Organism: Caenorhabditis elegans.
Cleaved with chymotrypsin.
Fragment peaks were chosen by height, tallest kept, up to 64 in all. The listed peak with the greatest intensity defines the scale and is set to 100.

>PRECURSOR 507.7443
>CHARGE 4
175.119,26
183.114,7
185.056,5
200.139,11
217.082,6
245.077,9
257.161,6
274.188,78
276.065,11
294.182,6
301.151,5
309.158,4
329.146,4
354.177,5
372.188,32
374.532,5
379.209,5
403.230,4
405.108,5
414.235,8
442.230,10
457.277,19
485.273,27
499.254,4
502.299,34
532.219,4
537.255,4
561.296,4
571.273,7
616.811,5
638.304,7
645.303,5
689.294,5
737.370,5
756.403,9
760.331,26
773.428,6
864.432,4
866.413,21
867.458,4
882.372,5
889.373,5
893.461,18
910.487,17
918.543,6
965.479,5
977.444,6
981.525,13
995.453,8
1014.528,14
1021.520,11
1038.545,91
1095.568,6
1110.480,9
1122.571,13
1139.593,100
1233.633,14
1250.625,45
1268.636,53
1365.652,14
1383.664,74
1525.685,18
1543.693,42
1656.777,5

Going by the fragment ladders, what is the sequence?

Precursor m/z 507.7443 at 4+ works out to 2026.948 Da neutral mass.

Reading from the C-terminal end, the y series starts at water plus a proton (19.018):
y1 175.119: +156.101 = R
y2 274.188: +99.069 = V
y3 403.230: +129.042 = E
y4 502.299: +99.069 = V
y6 773.428: +271.129 = a gap that could be D + R
y7 910.487: +137.059 = H
y8 981.525: +71.038 = A
y9 1038.545: +57.020 = G
y10 1139.593: +101.048 = T
y11 1268.636: +129.043 = E
y12 1383.664: +115.028 = D
y13 1543.693: +160.029 = C(+57.02)
y14 1656.777: +113.084 = L/I
Remaining mass between the last y ion and MH+: 371.18 = unidentified residues

b series (read from the N-terminus; start 1.007, a proton):
b2 200.139: +199.132 = a gap that could be A + K
b3 257.161: +57.022 = G
b4 372.188: +115.027 = D
b5 485.273: +113.085 = L/I
b6 645.303: +160.030 = C(+57.02)
b7 760.331: +115.028 = D
b8 889.373: +129.042 = E

The steps fix [gap 199.132]GDLC(+57.02)DETGAH[gap 271.129]VEVR, where a mass stands for residues that they leave open. Read L as L or I.

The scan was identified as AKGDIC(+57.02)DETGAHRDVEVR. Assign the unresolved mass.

AK weighs 199.132, for the gap of 199.132.
RD weighs 271.128, for the gap of 271.129.
Peptide mass: 2026.949 Da (calculated).

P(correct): 99%
Peaks accounted for: y10 1139.59; y9 1038.55; y2 274.19; y12 1383.66; y11 1268.64; y11-H2O 1250.63; y13 1543.69; y4 502.30; b4 372.19; b5 485.27; b7 760.33; y1 175.12; a5 457.28; y13-H2O 1525.69; y7-NH3 893.46; y7 910.49; y12-H2O 1365.65; y8 981.53; y10-NH3 1122.57; internal C(+57.02)D 276.07; y9-NH3 1021.52; b2 200.14; y6-NH3 756.40; internal DE 245.08; internal KGDI 414.24; b2-NH3 183.11; y6 773.43; b3 257.16; internal DE-CO 217.08; b8 889.37; internal C(+57.02)DE 405.11; y14 1656.78; b6 645.30; internal KGD 301.15; b4-H2O 354.18; y3 403.23; y10-H2O++ 561.30